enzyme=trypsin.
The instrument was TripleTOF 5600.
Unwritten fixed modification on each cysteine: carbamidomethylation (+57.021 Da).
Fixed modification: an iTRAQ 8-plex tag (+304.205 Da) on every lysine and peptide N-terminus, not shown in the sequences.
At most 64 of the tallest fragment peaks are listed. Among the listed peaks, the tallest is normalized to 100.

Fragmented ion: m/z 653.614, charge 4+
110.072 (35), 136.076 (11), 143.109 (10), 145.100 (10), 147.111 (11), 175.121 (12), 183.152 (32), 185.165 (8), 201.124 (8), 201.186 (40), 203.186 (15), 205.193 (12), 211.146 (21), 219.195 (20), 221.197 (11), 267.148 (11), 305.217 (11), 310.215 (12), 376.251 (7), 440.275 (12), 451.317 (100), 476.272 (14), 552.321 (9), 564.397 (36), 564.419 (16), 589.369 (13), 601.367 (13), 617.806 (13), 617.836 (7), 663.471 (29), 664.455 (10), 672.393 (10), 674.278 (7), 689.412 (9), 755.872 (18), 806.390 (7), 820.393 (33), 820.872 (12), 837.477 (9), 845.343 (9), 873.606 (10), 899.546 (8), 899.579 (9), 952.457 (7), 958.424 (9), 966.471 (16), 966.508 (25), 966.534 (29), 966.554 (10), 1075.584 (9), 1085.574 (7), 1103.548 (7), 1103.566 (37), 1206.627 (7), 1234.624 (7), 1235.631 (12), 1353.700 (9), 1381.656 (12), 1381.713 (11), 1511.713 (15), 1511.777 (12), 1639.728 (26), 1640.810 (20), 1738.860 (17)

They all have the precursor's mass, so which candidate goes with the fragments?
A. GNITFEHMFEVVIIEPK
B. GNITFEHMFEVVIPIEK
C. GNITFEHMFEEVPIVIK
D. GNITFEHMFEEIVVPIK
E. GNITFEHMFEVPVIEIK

Choice C, GNITFEHMFEEVPIVIK. Compare the matched b and y ions: 11 for A, 11 for B, 16 for C, 13 for D and 12 for E.

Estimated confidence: 99%
Explained peaks: {"imm. H": 110.072, "internal VPI": 310.215, "y1": 451.317, "b2": 476.272, "y2": 564.397, "b3": 589.369, "b8++": 617.806, "y3": 663.471, "b4-H2O": 672.393, "y9++": 689.412, "b10++": 755.872, "b11++": 820.393, "b5": 837.477, "y5": 873.606, "b14-NH3++": 966.471, "b6": 966.508, "a7": 1075.584, "b7-H2O": 1085.574, "b7": 1103.566, "a8": 1206.627, "b8": 1234.624, "a9": 1353.700, "b9": 1381.713, "b12": 1738.860}